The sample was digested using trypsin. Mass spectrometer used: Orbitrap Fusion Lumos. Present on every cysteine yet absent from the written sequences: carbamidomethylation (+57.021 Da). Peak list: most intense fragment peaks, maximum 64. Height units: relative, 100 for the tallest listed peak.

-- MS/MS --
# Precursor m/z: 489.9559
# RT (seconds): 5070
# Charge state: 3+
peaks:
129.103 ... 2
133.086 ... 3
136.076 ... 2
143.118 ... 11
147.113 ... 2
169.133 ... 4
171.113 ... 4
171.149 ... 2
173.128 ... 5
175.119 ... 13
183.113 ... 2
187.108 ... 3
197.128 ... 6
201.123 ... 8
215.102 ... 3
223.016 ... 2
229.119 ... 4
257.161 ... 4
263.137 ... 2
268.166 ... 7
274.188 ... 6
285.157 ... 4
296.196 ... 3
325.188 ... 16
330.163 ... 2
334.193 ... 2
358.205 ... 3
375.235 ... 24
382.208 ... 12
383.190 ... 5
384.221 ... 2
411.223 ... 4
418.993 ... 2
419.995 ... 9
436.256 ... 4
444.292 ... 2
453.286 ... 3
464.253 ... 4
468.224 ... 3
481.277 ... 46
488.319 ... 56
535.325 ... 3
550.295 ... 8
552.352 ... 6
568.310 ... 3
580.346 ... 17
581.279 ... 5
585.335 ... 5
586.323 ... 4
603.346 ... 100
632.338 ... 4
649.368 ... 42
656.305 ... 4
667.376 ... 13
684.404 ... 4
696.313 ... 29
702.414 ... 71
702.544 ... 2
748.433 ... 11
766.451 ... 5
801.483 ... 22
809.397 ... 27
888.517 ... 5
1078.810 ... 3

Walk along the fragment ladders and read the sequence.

Precursor m/z 489.9559 at 3+ works out to 1466.846 Da neutral mass.

y ions: C-terminus first, starting mass water plus a proton (19.018):
y1 175.119: +156.101 = R
y2 274.188: +99.069 = V
y3 375.235: +101.047 = T
y4 488.319: +113.084 = L/I
y5 603.346: +115.027 = D
y6 702.414: +99.068 = V
y7 801.483: +99.069 = V
y8 888.517: +87.034 = S
Between the last y ion and the whole peptide (MH+): 579.34 = a stretch of undetermined residues

Series: b; read from: N-terminus; start: a proton (1.007):
b2 197.128: +196.121 = perhaps P + V (order unknown)
b3 296.196: +99.068 = V
b5 481.277: +185.081 = perhaps A + N, or G + Q (order unknown)
b6 580.346: +99.069 = V
b7 667.376: +87.030 = S
b8 766.451: +99.075 = V

Combined: (196.121 Da)V(185.081 Da)VSVVDLTVR. These steps give only the mass of each gap. Leu and Ile weigh the same, so both are written L.

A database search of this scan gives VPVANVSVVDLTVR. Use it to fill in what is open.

196.121: VP, 196.121 by calculation
185.081: AN, 185.080 by calculation
The peptide's calculated mass is 1466.846 Da.

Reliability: secure
Fragment annotation: 603.35: y5 | 702.41: y6 | 488.32: y4 | 481.28: b5 | 649.37: b7-H2O | 375.24: y3 | 801.48: y7 | 580.35: b6 | 667.38: b7 | 175.12: y1 | 382.21: internal PVAN | 143.12: internal VA-CO | 748.43: b8-H2O | 201.12: internal TV | 268.17: internal PVA | 197.13: b2 | 552.35: a6 | 274.19: y2 | 766.45: b8 | 888.52: y8 | 585.34: y5-H2O | 173.13: internal TV-CO | 464.25: b5-NH3 | 229.12: internal DL | 169.13: a2 | 684.40: y6-H2O | 285.16: internal VAN | 257.16: y2-NH3 | 586.32: y5-NH3 | 171.11: internal VA | 296.20: b3 | 187.11: internal VS | 358.21: y3-NH3 | 568.31: internal PVANVS | 215.10: internal VD | 330.16: internal DLT | 384.22: internal VANV | 183.11: internal TV-H2O